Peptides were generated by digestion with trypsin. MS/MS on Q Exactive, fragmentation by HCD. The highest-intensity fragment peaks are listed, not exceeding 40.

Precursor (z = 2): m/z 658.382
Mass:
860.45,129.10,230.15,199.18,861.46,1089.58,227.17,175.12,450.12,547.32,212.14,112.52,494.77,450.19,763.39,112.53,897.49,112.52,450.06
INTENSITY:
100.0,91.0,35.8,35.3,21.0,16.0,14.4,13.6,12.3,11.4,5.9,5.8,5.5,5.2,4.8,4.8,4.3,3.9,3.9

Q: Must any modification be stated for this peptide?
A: No, there is none to report.

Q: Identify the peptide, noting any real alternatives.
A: LITKPSEGTTLR 99%

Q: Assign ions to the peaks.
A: 860.45 = y(8), 230.15 = int. TK, 199.18 = a(2), 1089.58 = y(10), 227.17 = b(2), 175.12 = y(1), 547.32 = y(5), 212.14 = int. TK-H2O, 494.77 = y(9)++, 763.39 = y(7)

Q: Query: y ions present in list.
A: y1, y5, y7, y8, y9 and y10.

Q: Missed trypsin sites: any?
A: No missed cleavages.